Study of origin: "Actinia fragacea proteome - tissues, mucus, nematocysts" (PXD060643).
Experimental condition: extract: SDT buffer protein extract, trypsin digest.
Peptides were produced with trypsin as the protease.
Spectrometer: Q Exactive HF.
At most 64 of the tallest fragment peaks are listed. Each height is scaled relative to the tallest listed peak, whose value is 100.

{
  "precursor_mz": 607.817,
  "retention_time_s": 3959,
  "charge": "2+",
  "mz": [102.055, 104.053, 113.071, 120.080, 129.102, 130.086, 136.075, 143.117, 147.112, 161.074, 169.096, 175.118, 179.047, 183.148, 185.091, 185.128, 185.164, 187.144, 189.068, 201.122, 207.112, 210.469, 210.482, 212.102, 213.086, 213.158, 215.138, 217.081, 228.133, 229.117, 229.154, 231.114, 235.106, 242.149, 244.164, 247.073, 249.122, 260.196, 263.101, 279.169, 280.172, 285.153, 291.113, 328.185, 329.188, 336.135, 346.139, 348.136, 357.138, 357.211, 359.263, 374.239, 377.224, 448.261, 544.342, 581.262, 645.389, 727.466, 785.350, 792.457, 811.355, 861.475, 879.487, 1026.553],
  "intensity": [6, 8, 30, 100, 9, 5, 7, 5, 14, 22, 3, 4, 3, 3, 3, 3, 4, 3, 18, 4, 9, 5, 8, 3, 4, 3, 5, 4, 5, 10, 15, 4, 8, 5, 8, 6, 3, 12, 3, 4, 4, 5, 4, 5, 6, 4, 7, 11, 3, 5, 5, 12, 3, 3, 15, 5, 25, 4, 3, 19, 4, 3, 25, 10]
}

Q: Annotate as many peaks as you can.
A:
147.112,y1
260.196,y2
374.239,y3
544.342,y5
645.389,y6
792.457,y7
879.487,y8
1026.553,y9
189.068,b2
336.135,b3
129.102,y1-H2O
130.086,y1-NH3
357.211,y3-NH3
861.475,y8-H2O
161.074,a2
207.112,internal FS-CO
228.133,internal LN
235.106,internal FS
249.122,internal FT
285.153,internal GLN
104.053,imm. M
120.080,imm. F

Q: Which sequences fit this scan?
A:
- GMFSFTGLNLK, probability 99%

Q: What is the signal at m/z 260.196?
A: Ion y2 is the peak at m/z 260.196: the last 2 residues (LK), charge 1+.